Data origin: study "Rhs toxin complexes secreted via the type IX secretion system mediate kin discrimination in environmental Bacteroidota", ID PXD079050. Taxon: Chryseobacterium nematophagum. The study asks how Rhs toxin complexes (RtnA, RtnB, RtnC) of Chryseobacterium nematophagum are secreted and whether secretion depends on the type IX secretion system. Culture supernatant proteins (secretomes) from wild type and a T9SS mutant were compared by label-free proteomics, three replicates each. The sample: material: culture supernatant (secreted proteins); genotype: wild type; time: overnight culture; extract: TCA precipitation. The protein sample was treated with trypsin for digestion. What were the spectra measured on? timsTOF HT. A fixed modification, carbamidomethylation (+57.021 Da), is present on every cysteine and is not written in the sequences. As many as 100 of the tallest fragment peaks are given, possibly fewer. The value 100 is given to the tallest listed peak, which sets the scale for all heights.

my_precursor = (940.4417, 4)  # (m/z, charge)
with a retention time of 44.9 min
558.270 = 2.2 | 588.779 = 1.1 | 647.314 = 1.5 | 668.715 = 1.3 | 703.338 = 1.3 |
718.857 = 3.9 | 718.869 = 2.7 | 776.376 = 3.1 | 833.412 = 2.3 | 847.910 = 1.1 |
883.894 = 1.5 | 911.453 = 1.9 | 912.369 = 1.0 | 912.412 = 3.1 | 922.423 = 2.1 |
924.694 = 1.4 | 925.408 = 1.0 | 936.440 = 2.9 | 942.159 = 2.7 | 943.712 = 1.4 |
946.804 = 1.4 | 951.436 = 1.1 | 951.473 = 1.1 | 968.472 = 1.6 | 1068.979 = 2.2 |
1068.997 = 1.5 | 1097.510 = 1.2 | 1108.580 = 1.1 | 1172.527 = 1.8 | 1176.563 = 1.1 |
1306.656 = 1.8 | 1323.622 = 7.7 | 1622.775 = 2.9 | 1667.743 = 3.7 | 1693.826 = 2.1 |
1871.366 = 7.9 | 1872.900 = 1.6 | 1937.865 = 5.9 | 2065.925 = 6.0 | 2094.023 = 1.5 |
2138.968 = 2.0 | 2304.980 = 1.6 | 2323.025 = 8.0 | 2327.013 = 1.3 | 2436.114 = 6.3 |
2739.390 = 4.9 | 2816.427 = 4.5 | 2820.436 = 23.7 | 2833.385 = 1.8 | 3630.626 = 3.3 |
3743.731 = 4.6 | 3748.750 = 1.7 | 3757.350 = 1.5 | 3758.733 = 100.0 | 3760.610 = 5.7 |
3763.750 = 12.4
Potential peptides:
- KDDLSKFECTVIDAAQNGVM(+15.99)DSSSRPNADDSTLR (90%)
Theoretical neutral mass: 3757.7159 Da
Precursor error: +5.8 ppm
Bond coverage: 12 of 33
Order not shown by the fragments: D3-V11, M20-D21, S22-R34
Peak assignments: 703.338: y13²⁺ | 718.857: b12²⁺ | 776.376: b13²⁺ | 883.894: y16²⁺ | 911.453: b16²⁺ | 912.412: y17²⁺ | 968.472: b17²⁺ | 1068.979: y20²⁺ | 1172.527: y32³⁺ | 1323.622: b11 | 1622.775: b14 | 1667.743: y15 | 1693.826: b15 | 1937.865: y18 | 2065.925: y19 | 2304.980: y22-H2O | 2323.025: y22 | 2436.114: y23 | 3630.626: y33 | 3758.733: precursor